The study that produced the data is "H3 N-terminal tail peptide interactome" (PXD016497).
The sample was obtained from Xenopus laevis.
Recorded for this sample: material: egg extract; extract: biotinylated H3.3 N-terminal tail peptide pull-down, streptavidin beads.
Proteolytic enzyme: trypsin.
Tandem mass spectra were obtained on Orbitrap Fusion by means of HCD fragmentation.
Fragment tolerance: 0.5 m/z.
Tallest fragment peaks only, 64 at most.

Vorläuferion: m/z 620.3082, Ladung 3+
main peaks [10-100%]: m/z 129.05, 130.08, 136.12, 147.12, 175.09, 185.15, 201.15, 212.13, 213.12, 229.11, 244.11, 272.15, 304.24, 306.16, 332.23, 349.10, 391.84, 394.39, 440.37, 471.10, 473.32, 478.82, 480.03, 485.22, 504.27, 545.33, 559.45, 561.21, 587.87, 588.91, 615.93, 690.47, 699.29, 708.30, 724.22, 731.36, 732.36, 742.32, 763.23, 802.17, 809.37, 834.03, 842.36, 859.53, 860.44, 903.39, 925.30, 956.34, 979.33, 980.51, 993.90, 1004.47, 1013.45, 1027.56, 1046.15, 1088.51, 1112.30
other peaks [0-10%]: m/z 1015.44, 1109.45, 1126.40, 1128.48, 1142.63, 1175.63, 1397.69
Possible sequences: {"FWKPGTEGPGANIAEER": "99%"}
Formula: C83H123N23O26
Monoisotopic mass: 1857.9010 Da
Intensity explained: 33%
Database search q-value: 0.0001
Source protein: Probable ATP-dependent RNA helicase DHX35 (dhx35.S, A0A974BTL4)
Location: 7-23
Species: Xenopus laevis
Neutral mass: 1857.903 Da
Order not shown by the fragments: F1-W2, P4-T6, G10-A11, N12-I13, A14-E15
Peak identities: 175.09 -> y1+, 304.24 -> y2+, 306.16 -> a2+, 478.82 -> y9++, 504.27 -> y4+, 690.47 -> y14-H2O++, 699.29 -> y14++, 731.36 -> y6+, 732.36 -> y6+ iso1, 763.23 -> y15++, 834.03 -> b16-H2O++, 859.53 -> y8+, 860.44 -> y8+ iso1, 903.39 -> b8+, 956.34 -> y9+, 1013.45 -> y10+, 1128.48 -> b11+, 1142.63 -> y11+, 1397.69 -> y14+